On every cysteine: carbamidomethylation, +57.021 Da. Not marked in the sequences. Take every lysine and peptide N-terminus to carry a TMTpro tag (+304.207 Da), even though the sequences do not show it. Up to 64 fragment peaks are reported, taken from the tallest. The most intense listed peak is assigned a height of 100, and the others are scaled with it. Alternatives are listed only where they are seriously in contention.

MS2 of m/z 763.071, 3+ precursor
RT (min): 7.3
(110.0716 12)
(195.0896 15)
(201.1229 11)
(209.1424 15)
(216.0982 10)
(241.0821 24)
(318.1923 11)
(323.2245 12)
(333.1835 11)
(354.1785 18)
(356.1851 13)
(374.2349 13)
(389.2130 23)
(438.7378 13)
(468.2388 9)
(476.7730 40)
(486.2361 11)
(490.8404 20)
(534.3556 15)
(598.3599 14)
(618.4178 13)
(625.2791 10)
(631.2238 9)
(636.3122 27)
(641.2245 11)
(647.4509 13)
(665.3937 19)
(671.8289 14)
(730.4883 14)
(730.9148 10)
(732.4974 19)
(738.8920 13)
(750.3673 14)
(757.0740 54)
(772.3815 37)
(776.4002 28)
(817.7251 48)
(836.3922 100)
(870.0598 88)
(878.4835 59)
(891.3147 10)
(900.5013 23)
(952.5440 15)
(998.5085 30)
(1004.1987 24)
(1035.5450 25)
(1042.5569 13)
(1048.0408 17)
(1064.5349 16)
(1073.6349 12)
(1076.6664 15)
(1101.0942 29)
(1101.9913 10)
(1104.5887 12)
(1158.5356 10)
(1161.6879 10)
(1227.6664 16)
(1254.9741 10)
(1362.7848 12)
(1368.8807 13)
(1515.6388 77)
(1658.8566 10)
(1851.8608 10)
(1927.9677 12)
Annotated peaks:
m/z 836.39: b5
m/z 757.07: p-H2O^3+
m/z 476.77: y6^2+
m/z 636.31: b3
m/z 952.54: y6
m/z 534.36: y2-CH4SO
m/z 598.36: y2
Peptide candidates: {"SEDAEVLDATPSGIM[+15.9949]K": "90%"}
Modified residues: oxidation on M15
Theoretical neutral mass: 2286.1910 Da
Explained intensity: 20%
Backbone bonds with an ion: 4 of 15
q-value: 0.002
From protein: WD repeat-containing protein 44 (WDR44, Q5JSH3)
Organism: Homo sapiens
Neutral mass: 2286.191 Da
Order taken from the database: S1-D3, A4-E5, V6-T10, P11-I14, M15-K16

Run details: The material is from Homo sapiens. Sample conditions: run type: fraction series; material: spinal cord tissue; extract: high-pH reversed-phase peptide fraction; fraction: 58. Digestion protease: trypsin. The fragmentation method was HCD, and the measurements were made on Orbitrap Astral.